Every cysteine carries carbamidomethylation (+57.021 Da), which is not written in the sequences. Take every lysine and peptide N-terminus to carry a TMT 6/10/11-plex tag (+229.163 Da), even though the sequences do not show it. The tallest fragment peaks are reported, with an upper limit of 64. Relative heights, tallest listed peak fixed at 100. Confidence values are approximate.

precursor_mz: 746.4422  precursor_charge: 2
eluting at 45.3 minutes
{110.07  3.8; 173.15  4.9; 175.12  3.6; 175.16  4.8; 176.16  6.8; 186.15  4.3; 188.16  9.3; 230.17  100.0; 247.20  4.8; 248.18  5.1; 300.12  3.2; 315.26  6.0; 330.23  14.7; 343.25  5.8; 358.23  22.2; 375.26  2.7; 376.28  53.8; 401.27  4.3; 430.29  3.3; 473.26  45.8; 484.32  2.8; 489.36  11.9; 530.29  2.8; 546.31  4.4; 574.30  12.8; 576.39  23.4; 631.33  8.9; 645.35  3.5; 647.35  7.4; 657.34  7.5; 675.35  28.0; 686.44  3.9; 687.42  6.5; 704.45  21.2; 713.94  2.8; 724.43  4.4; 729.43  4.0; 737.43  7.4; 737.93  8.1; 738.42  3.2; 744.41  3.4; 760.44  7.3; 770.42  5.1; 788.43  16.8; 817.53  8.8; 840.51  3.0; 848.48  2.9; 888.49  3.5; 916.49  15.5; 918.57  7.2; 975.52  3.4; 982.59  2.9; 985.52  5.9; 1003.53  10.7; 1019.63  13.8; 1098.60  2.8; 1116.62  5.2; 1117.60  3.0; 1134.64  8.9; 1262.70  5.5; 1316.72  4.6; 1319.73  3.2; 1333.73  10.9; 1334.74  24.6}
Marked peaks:
376.28,y1 +K
489.36,y2 +L
576.39,y3 +S
704.45,y4 +Q
817.53,y5 +I
918.57,y6 +T
1019.63,y7 +T
358.23,b1 +Q
473.26,b2 +D
574.30,b3 +T
675.35,b4 +T
788.43,b5 +I
916.49,b6 +Q
1003.53,b7 +S
1116.62,b8 +L
686.44,y4-H2O
687.42,y4-NH3
657.34,b4-H2O
770.42,b5-H2O
985.52,b7-H2O
1098.60,b8-H2O
330.23,a1
546.31,a3
647.35,a4
760.44,a5
888.49,a6
975.52,a7
737.43,prec-H2O++
737.93,prec-NH3++
230.17,cleaved tag
Candidates, best first:
1) QDTTIQSLK (confidence 99%)
Theoretical neutral mass: 1490.8710 Da | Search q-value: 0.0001 | Measured neutral mass: 1490.870 Da | Order not shown by the fragments: none

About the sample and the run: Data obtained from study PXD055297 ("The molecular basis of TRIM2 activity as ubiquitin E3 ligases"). The study's record names Homo sapiens and Mus musculus. Sample details: method: TMT isobaric labelling, high pH reversed-phase fractionation, nanoLC-MS/MS DDA; fraction: fraction 11. Proteolysis: trypsin. Dissociation method: HCD.